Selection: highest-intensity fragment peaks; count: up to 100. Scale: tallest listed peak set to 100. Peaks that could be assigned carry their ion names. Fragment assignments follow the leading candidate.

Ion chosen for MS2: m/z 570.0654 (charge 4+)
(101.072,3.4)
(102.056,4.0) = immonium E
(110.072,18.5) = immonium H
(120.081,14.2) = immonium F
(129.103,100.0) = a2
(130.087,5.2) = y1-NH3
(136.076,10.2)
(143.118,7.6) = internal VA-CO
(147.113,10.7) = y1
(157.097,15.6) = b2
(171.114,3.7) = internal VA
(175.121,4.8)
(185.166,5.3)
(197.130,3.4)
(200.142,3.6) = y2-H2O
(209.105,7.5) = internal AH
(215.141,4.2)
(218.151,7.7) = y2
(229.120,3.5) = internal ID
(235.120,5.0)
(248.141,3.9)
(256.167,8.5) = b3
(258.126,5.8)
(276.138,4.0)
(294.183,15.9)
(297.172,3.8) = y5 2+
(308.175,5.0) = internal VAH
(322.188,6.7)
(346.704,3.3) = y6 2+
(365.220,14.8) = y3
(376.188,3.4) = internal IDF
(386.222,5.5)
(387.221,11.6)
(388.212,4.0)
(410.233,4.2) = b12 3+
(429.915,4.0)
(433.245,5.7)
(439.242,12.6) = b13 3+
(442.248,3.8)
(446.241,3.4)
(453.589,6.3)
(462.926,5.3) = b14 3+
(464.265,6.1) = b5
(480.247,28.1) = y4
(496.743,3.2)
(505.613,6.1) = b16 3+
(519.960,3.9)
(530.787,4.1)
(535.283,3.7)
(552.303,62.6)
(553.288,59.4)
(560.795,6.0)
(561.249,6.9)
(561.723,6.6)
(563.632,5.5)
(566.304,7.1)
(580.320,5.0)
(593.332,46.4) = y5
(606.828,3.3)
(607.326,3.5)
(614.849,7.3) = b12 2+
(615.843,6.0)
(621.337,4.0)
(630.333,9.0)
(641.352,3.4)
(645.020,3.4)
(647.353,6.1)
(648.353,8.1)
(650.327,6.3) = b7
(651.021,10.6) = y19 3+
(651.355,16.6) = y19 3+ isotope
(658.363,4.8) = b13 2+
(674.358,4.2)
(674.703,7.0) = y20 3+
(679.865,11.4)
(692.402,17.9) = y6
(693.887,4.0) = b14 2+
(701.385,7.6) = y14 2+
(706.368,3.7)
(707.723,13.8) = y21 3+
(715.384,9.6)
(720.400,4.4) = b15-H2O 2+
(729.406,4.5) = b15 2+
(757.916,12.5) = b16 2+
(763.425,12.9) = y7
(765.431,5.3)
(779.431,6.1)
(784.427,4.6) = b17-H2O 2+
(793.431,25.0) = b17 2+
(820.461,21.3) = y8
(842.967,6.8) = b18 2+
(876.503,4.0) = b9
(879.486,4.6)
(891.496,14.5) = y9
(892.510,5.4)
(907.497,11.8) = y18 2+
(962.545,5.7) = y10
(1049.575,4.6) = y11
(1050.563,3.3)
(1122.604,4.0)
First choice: GVVAHGELLKSHSAAGAVIDFAK - 0.99
Chemical formula: C102H165N29O30; Precursor error: +2.1 ppm; Matched intensity: 59%; Backbone bonds with an ion: 17 of 22; From protein: Universal stress protein family (DVU_2100, Q72A97)

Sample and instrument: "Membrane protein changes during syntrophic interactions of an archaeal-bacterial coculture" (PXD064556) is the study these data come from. The study covers Nitratidesulfovibrio vulgaris str. Hildenborough and Methanococcus maripaludis S2. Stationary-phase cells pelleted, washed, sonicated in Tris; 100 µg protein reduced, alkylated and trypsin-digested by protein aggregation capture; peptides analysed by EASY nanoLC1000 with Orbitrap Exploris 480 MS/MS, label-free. Sample conditions: material: whole cells; medium: CCMA medium, anaerobic, 37 °C; time: stationary phase. Digested with trypsin. The peptide ions were fragmented by HCD; the mass spectrometer was Orbitrap Exploris 480.